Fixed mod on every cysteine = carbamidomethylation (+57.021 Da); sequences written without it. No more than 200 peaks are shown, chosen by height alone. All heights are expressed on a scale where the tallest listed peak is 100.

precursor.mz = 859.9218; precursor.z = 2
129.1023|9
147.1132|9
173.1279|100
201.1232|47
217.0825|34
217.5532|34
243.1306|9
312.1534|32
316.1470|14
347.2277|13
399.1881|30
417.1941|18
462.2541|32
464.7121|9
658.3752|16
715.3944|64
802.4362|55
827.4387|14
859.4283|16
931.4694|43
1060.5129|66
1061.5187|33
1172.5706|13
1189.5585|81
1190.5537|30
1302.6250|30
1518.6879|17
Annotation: 147.1132 -> y1 +K; 347.2277 -> y3 +SL; 462.2541 -> y4 +D; 658.3752 -> y6 +PV; 715.3944 -> y7 +G; 802.4362 -> y8 +S; 931.4694 -> y9 +E; 1060.5129 -> y10 +E; 1189.5585 -> y11 +E; 1302.6250 -> y12 +L; 1518.6879 -> y14 +DT; 201.1232 -> b2 +SI; 316.1470 -> b3 +D; 417.1941 -> b4 +T; 129.1023 -> y1-H2O; 399.1881 -> b4-H2O; 173.1279 -> a2; 217.0825 -> internal DT; 243.1306 -> internal LE; 312.1534 -> internal PVD; 1061.5187 -> y10 isotope; 1190.5537 -> y11 isotope
Candidate: SIDTLEEESGPVDSLK (confident, 99%)
Calculated monoisotopic mass: 1717.8258 Da; Precursor error: +1.9 ppm; Matched intensity: 90%; Bonds covered: 12 of 15; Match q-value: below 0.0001; Source protein: Bacitracin synthetase (bacD, Q8DTJ8); Position in protein: 83-98; Order not shown by the fragments: S1-I2, P11-V12, S14-L15

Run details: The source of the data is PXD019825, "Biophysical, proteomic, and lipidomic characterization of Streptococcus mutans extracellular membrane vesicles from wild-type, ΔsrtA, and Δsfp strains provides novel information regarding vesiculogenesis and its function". Derived from Streptococcus mutans serotype C. Recorded for this sample: material: cytoplasmic membrane; medium: Terleckyj defined medium; genotype: srtA deletion. Cleavage enzyme: trypsin. Which instrument? Q Exactive HF.